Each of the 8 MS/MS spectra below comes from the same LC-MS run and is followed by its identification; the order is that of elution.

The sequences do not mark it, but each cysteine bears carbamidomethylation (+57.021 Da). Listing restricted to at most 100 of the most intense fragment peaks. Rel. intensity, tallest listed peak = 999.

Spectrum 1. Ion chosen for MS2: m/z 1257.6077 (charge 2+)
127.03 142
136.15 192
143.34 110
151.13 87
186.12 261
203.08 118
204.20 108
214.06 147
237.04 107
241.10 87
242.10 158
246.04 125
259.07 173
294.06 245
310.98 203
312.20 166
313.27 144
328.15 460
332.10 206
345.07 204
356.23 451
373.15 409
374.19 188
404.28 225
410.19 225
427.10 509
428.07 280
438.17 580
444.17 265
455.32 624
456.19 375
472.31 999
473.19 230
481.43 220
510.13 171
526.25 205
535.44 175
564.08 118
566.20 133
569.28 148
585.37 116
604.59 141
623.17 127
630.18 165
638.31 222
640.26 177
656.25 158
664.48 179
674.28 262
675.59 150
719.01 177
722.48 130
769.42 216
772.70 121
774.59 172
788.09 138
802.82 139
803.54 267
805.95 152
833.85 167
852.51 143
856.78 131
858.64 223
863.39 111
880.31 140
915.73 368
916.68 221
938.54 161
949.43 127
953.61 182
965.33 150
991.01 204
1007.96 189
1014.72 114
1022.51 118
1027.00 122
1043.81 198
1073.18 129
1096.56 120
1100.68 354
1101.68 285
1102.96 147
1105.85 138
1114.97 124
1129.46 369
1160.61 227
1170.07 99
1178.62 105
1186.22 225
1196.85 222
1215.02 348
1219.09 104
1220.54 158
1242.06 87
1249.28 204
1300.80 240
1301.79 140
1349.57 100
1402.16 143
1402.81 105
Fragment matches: 127.03: b2-H2O, 136.15: Y immonium, 241.10: b3-H2O, 242.10: b3-NH3, 259.07: b3, 356.23: b4-NH3, 373.15: b4, 404.28: y3-H2O, 455.32: b5-NH3, 472.31: b5, 473.19: b5 isotope, 535.44: y4, 585.37: b6-H2O, 656.25: b7-H2O, 664.48: y5, 674.28: b7, 803.54: b8, 915.73: y7, 916.68: y7 isotope, 938.54: a9, 949.43: b9-NH3, 1043.81: y8, 1096.56: b10-NH3, 1100.68: y9, 1101.68: y9 isotope, 1300.80: y11, 1301.79: y11 isotope
Proposed peptides:
  SGNNVMAEYFTSLGKNHELQFK (99%)
PTMs: none; Molecular formula: C111H168N30O35S; Theoretical neutral mass: 2513.2009 Da; Mass error: -0.0 ppm; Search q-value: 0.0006; From protein: Uncharacterized protein (FOXG_17014, A0A0J9WBF3); Residues: 176-197; Neutral mass: 2513.201 Da

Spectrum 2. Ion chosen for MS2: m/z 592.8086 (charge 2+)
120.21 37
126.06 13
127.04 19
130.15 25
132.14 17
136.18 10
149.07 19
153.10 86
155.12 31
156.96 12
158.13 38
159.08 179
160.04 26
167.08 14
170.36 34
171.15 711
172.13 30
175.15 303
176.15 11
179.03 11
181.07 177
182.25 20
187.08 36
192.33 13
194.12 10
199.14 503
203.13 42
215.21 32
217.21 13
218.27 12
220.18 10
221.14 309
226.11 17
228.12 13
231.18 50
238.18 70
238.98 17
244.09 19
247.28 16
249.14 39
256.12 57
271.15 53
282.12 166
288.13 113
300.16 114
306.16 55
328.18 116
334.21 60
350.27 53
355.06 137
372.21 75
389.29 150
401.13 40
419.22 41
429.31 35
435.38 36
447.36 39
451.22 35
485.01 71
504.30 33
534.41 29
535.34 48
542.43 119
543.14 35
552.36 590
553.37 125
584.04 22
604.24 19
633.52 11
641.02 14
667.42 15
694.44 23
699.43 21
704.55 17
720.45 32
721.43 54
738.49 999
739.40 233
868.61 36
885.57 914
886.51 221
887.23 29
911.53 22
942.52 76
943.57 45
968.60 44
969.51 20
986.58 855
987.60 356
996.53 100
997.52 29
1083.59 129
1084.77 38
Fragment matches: 120.21: F immonium, 158.13: y1-NH3, 159.08: W immonium, 171.15: a2, 175.15: y1, 181.07: b2-H2O, 199.14: b2, 271.15: y2-NH3, 282.12: b3-H2O, 288.13: y2, 300.16: b3, 372.21: y3-NH3, 389.29: y3, 419.22: a4, 429.31: b4-H2O, 447.36: b4, 534.41: y4-H2O, 535.34: y4-NH3, 542.43: y8++, 552.36: y4, 553.37: y4 isotope, 720.45: y5-H2O, 721.43: y5-NH3, 738.49: y5, 739.40: y5 isotope, 885.57: y6, 886.51: y6 isotope, 968.60: y7-H2O, 986.58: y7, 987.60: y7 isotope, 1083.59: y8, 1084.77: y8 isotope
Proposed peptides:
  TPTFWYTLR (99%)
PTMs: none; Molecular formula: C58H81N13O14; Theoretical neutral mass: 1183.6026 Da; Mass error: +0.0 ppm; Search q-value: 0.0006; From protein: Glucan endo-1,3-beta-glucosidase eglC (FOXG_06041, A0A0J9UVY2); Residues: 278-286; Neutral mass: 1183.603 Da

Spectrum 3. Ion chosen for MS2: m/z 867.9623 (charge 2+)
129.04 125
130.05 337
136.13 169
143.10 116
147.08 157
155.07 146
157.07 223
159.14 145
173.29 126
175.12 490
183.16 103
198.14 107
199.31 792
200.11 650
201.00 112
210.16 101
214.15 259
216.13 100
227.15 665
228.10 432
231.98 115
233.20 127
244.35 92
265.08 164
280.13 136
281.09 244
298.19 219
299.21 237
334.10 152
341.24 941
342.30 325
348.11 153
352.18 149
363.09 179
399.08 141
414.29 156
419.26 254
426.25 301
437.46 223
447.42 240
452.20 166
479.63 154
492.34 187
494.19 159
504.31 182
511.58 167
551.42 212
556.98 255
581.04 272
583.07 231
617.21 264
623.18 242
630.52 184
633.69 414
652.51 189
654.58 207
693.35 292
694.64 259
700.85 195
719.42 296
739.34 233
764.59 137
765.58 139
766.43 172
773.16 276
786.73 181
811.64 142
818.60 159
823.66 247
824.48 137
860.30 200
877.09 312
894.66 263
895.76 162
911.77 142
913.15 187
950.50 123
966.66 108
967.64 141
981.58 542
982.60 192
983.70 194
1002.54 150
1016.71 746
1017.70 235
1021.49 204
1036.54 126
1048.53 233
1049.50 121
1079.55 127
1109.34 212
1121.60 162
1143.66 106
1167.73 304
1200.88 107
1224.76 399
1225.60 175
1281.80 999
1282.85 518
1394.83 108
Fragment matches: 136.13: Y immonium, 159.14: W immonium, 175.12: y1, 199.31: a2, 227.15: b2, 341.24: b3, 437.46: b4-NH3, 511.58: b5, 551.42: b6-NH3, 694.64: y6, 811.64: y15++, 823.66: y7, 824.48: y7 isotope, 894.66: y8, 895.76: y8 isotope, 981.58: y9, 982.60: y9 isotope, 1167.73: y10, 1224.76: y11, 1225.60: y11 isotope, 1281.80: y12, 1282.85: y12 isotope, 1394.83: y13
Proposed peptides:
  IINIGGWSAESVYGIR (99%)
PTMs: none; Molecular formula: C79H123N21O23; Theoretical neutral mass: 1733.9101 Da; Mass error: -0.0 ppm; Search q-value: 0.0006; From protein: WSC domain-containing protein (FOXG_13095, A0A0J9WSF2); Residues: 464-479; Neutral mass: 1733.910 Da

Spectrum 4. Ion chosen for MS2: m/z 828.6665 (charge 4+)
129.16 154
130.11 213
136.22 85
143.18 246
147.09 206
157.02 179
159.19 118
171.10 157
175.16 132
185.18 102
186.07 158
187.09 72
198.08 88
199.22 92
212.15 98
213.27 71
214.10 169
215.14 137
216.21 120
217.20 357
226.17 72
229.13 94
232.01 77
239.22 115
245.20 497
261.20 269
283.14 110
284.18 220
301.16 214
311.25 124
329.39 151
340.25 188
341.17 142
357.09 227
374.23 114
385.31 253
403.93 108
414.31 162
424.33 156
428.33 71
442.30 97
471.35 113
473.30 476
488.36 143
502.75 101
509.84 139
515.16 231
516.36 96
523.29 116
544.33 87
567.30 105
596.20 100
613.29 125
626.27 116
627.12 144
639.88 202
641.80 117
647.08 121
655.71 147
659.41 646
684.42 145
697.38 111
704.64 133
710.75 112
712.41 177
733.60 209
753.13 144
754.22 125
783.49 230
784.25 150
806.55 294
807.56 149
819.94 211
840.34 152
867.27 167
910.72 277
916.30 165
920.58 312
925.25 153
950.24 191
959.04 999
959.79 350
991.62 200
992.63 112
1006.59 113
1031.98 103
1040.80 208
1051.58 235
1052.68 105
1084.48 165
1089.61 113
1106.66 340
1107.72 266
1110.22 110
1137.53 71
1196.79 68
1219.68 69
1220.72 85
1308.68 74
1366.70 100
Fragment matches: 129.16: y1-H2O, 130.11: y1-NH3, 143.18: a2, 147.09: y1, 159.19: W immonium, 171.10: b2, 261.20: y2, 284.18: b3, 374.23: y3, 385.31: b4, 403.93: y7++, 424.33: b5-H2O, 442.30: b5, 471.35: y4-NH3, 488.36: y4, 626.27: b7, 659.41: y6, 806.55: y7, 807.56: y7 isotope, 920.58: y8, 925.25: b19++ or y26+++, 991.62: y9, 992.63: y9 isotope, 1106.66: y10, 1107.72: y10 isotope, 1137.53: b12, 1196.79: b24++, 1219.68: y11, 1366.70: y12
Proposed peptides:
  GLITGPSGDPNKPWGSANVPFIDANFGNNLNK (99%)
PTMs: none; Molecular formula: C148H223N41O46; Theoretical neutral mass: 3310.6371 Da; Mass error: -0.1 ppm; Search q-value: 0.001; From protein: Uncharacterized protein (FOXG_17014, A0A0J9WBF3); Residues: 219-250; Neutral mass: 3310.637 Da

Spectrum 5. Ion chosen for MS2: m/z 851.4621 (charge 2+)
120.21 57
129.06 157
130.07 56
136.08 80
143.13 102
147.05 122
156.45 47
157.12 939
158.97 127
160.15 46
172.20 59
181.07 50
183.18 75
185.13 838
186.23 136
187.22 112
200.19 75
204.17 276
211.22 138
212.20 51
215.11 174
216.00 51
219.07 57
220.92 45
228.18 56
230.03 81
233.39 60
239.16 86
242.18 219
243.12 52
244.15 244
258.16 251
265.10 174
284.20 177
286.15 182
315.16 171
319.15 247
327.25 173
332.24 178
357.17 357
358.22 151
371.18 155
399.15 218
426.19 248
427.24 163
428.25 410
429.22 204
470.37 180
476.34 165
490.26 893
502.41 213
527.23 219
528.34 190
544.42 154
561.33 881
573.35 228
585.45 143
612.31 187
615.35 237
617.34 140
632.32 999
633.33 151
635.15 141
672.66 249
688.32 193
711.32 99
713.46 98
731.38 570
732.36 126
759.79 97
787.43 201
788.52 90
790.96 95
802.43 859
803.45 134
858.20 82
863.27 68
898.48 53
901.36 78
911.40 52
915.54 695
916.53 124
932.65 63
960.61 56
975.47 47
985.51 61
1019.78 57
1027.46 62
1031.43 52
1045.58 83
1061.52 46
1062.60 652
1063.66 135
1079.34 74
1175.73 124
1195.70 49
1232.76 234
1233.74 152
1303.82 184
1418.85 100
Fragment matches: 120.21: F immonium, 129.06: y1-H2O, 147.05: y1, 157.12: a2, 185.13: b2, 204.17: y2, 284.20: b3, 319.15: y3, 371.18: a4, 399.15: b4, 470.37: b5, 490.26: y5, 527.23: b6, 561.33: y6, 612.31: a7, 632.32: y7, 633.33: y7 isotope, 731.38: y8, 732.36: y8 isotope, 787.43: b8, 788.52: b8 isotope, 802.43: y9, 803.45: y9 isotope, 898.48: y10-NH3, 915.54: y10, 916.53: y10 isotope, 1045.58: y11-NH3, 1062.60: y11, 1063.66: y11 isotope, 1175.73: y12, 1195.70: b13-NH3, 1232.76: y13, 1233.74: y13 isotope, 1303.82: y14, 1418.85: y15
Proposed peptides:
  AIVDAGLFLAVAAGNDGK (99%)
PTMs: none; Molecular formula: C76H124N20O24; Theoretical neutral mass: 1700.9097 Da; Mass error: -0.1 ppm; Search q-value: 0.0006; From protein: Cuticle-degrading protease (FOXG_12263, A0A0J9VNU2); Residues: 258-275; Neutral mass: 1700.910 Da

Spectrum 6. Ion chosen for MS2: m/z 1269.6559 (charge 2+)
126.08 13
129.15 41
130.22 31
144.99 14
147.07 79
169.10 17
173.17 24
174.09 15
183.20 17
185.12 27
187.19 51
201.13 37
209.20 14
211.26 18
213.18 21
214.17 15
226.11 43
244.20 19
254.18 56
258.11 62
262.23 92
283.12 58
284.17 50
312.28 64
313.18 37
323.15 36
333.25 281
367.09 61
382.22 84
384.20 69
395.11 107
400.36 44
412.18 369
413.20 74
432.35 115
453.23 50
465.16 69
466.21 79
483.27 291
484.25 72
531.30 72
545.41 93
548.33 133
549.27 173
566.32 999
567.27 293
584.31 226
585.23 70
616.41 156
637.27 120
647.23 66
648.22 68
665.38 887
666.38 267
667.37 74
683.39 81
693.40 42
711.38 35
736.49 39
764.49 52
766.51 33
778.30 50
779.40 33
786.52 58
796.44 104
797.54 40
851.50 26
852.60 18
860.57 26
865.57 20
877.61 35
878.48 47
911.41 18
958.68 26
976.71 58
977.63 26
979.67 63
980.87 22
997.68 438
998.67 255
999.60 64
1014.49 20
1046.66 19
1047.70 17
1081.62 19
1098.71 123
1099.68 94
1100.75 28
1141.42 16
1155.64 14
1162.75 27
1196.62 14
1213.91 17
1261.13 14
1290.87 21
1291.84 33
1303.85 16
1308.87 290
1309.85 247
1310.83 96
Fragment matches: 129.15: y1-H2O, 147.07: y1, 226.11: b2-NH3, 262.23: y2, 283.12: b3-NH3, 333.25: y3, 412.18: b4-NH3, 413.20: b4-NH3 isotope, 432.35: y4, 483.27: b5-NH3, 484.25: b5-NH3 isotope, 545.41: y5, 584.31: b6-NH3, 585.23: b6-NH3 isotope, 616.41: y6, 683.39: b7-NH3, 786.52: y8, 796.44: b8-NH3, 797.54: b8-NH3 isotope, 979.67: y10-H2O, 997.68: y10, 998.67: y10 isotope, 1098.71: y11, 1099.68: y11 isotope, 1290.87: y13-H2O, 1291.84: y13-NH3, 1308.87: y13, 1309.85: y13 isotope
Proposed peptides:
  QNGEATVISDGGTPLTPNGIALVADK (90%)
PTMs: none; Molecular formula: C108H180N30O40; Theoretical neutral mass: 2537.2973 Da; Mass error: -0.0 ppm; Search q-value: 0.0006; From protein: DUF7907 domain-containing protein (FOXG_07845, A0A0J9V255); Residues: 92-117; Neutral mass: 2537.297 Da

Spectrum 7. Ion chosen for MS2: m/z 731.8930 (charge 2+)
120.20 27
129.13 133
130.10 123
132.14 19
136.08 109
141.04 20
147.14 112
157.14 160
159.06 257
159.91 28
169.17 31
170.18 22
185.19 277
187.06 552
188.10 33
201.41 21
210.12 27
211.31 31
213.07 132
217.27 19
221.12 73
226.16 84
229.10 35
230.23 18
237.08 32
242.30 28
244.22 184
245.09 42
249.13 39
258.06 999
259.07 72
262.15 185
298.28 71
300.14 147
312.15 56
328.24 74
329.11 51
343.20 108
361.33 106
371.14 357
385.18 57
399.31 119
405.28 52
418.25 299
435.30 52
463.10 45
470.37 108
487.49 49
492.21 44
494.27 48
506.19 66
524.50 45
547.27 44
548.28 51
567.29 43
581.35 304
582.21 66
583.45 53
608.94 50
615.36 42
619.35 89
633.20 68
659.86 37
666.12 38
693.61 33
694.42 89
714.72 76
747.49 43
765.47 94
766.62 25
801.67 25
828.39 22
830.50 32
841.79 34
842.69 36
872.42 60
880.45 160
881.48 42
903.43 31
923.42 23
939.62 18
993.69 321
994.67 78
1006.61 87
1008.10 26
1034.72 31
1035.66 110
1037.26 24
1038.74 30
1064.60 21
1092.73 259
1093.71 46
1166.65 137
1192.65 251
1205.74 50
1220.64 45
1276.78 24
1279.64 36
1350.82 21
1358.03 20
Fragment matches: 129.13: y1-H2O, 136.08: Y immonium, 147.14: y1, 159.06: a2, 169.17: b2-H2O, 187.06: b2, 244.22: y2-H2O, 258.06: b3, 262.15: y2, 343.20: a4 or y3-H2O, 361.33: y3, 371.14: b4, 418.25: y4, 470.37: b5, 581.35: y5, 582.21: y5 isotope, 694.42: y6, 747.49: y7-H2O, 765.47: y7, 766.62: y7 isotope, 880.45: y8, 881.48: y8 isotope, 993.69: y9, 994.67: y9 isotope, 1092.73: y10, 1093.71: y10 isotope, 1205.74: y11, 1276.78: y12
Proposed peptides:
  DAALVLDAIYGVDK (99%)
PTMs: none; Molecular formula: C66H107N15O22; Theoretical neutral mass: 1461.7715 Da; Mass error: -0.0 ppm; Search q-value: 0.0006; From protein: Amidase domain-containing protein (FOXG_11632, A0A0J9WR52); Residues: 283-296; Neutral mass: 1461.771 Da

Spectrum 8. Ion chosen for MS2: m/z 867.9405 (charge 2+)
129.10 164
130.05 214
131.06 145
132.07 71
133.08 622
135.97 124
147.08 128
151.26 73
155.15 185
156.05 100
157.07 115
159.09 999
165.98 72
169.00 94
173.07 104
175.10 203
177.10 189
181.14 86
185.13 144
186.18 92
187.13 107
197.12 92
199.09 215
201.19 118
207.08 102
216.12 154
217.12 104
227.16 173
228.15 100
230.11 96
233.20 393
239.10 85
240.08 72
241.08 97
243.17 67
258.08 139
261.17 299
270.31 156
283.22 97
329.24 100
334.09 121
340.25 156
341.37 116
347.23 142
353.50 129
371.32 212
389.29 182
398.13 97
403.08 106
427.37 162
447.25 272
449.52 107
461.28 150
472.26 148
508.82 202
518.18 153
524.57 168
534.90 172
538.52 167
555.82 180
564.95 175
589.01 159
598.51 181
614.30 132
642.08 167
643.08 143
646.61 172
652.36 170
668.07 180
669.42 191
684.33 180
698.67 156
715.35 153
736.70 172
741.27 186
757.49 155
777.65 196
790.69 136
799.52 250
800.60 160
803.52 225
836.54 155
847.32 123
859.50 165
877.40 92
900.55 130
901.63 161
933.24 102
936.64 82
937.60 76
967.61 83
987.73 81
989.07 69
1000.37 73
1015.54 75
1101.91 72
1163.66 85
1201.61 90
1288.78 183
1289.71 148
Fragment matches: 129.10: y1-H2O, 147.08: y1, 159.09: W immonium, 233.20: a2, 243.17: b2-H2O, 261.17: b2, 329.24: y3-H2O, 347.23: y3, 447.25: b3, 799.52: y7, 800.60: y7 isotope, 900.55: y8, 936.64: b7, 1201.61: y10, 1288.78: y11, 1289.71: y11 isotope
Proposed peptides:
  IFWSWDTPELIAEK (99%)
PTMs: none; Molecular formula: C84H119N17O23; Theoretical neutral mass: 1733.8665 Da; Mass error: -0.0 ppm; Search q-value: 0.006; From protein: chitinase (FOXG_10748, A0A0J9VHJ3); Residues: 379-392; Neutral mass: 1733.866 Da

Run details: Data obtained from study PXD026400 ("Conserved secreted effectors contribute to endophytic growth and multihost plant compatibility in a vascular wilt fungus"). Organism(s): Fusarium oxysporum f. sp. lycopersici 4287. The sample: strain: 4287; extract: secreted proteins, 3 kDa cutoff concentrate, in-gel trypsin digest. The protease here was trypsin. The peptides were measured on LTQ Orbitrap Elite. The fragment scans are low resolution (about ±0.5 m/z).